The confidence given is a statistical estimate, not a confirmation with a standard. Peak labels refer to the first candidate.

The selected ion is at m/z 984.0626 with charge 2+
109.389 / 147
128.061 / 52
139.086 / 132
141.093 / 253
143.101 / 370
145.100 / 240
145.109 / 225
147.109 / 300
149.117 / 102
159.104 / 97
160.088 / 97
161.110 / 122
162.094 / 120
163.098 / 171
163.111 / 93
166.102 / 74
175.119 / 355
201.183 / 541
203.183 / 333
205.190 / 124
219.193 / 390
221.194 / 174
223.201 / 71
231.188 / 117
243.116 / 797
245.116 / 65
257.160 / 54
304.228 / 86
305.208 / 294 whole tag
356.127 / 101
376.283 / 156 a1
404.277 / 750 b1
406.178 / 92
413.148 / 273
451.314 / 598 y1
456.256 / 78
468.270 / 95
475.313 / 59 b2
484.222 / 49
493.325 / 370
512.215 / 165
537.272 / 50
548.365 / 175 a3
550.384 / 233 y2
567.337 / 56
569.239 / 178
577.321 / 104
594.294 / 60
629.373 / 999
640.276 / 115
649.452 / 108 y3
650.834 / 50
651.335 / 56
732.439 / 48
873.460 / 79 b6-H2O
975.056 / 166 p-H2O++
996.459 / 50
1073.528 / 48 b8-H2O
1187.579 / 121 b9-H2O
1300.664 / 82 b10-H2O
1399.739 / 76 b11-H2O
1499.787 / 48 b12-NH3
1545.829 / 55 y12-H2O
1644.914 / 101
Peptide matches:
1. [+304.2054]-VATGEEAENIVVK[+304.2054]	probable
Calculated monoisotopic mass: 1966.1196 Da | Mass error: -4.6 ppm | Protein: RND multidrug efflux transporter (MAE_36130, B0JNK5) | Protein positions: 250-262 | Observed mass: 1966.111 Da

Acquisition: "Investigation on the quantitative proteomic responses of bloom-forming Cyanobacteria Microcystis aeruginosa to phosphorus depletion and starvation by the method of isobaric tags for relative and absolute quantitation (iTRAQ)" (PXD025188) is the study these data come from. Taxon: Microcystis aeruginosa. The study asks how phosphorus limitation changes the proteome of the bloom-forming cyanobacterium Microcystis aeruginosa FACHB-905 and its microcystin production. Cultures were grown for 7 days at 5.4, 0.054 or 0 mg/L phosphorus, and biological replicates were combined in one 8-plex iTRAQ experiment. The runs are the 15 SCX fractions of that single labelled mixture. Protease: trypsin. Which instrument and fragmentation? Q Exactive HF and HCD.